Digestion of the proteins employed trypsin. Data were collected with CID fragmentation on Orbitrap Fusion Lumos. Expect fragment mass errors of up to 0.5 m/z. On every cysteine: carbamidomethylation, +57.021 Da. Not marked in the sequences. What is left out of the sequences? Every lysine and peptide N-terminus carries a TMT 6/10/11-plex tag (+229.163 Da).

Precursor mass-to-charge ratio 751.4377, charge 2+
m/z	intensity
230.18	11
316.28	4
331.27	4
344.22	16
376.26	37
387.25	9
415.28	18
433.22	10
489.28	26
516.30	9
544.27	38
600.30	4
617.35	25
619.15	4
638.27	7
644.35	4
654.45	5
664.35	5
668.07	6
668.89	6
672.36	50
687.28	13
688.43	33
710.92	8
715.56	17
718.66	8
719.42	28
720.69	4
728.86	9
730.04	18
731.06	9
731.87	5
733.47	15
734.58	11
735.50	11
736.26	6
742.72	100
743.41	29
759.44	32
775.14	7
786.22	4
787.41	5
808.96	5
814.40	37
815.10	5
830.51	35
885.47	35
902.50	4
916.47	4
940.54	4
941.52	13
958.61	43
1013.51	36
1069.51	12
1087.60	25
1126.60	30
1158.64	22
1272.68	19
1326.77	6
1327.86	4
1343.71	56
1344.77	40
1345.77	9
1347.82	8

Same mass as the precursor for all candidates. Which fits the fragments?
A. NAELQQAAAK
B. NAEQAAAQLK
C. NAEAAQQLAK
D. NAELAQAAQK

Answer: B
The b and y ions that match come to 8 for A, 18 for B, 10 for C and 10 for D.

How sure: 99%
Fragment matches: 376.26 -> y1, 489.28 -> y2, 617.35 -> y3, 688.43 -> y4, 759.44 -> y5, 830.51 -> y6, 958.61 -> y7, 1087.60 -> y8, 1158.64 -> y9, 344.22 -> b1, 415.28 -> b2, 544.27 -> b3, 672.36 -> b4, 743.41 -> b5, 814.40 -> b6, 885.47 -> b7, 1013.51 -> b8, 1126.60 -> b9, 600.30 -> y3-NH3, 940.54 -> y7-H2O, 941.52 -> y7-NH3, 1069.51 -> y8-H2O, 654.45 -> b4-H2O, 316.28 -> a1, 387.25 -> a2, 516.30 -> a3, 644.35 -> a4, 742.72 -> precursor-H2O++